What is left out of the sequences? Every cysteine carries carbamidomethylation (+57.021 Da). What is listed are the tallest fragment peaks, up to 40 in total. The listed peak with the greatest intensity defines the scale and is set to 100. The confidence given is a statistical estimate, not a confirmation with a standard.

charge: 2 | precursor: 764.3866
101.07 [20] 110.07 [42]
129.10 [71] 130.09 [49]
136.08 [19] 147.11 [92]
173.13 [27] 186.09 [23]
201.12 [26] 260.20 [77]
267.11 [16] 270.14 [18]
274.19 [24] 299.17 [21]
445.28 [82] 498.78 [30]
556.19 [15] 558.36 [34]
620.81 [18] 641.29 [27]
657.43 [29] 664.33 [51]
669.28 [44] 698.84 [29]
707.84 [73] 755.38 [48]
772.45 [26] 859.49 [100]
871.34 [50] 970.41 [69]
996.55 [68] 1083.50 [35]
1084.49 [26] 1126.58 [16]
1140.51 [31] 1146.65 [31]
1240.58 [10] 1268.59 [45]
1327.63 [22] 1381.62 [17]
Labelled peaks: 147.11 = y1; 260.20 = y2; 445.28 = y4; 558.36 = y5; 657.43 = y6; 772.45 = y7; 859.49 = y8; 996.55 = y9; 498.78 = y9(2+); 620.81 = y11(2+); 1327.63 = y12; 664.33 = y12(2+); 707.84 = y13(2+); 201.12 = b2; 669.28 = b6; 871.34 = b8; 970.41 = b9; 1083.50 = b10; 1140.51 = b11; 1268.59 = b12; 129.10 = y1-H2O; 130.09 = y1-NH3; 698.84 = y13-H2O(2+); 270.14 = b3-H2O; 173.13 = a2; 641.29 = a6; 1240.58 = a12; 755.38 = p-H2O(2+); 186.09 = int GQ; 267.11 = int EH; 299.17 = int LGQ; 101.07 = Q immonium; 110.07 = H immonium
Likeliest peptide: LSSDEHSDVLGQLK
Reliability: 0.99
Could also be: none
Modifications: none
Chemical formula: C64H106N18O25
Calculated monoisotopic mass: 1526.7577 Da
Precursor error: +0.7 ppm
Intensity explained: 90%
Neutral mass: 1526.759 Da

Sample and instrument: The sample derives from Bacillus amyloliquefaciens. Conditions of this sample: strain: Ba168 (CGMCC 6462); material: culture supernatant proteins; medium: inorganic nitrogen medium (glucose, ammonium sulfate); time: 72 h; extract: ammonium sulfate precipitate, tryptic digest. Protease for the digest: trypsin. Acquisition was done on Q Exactive.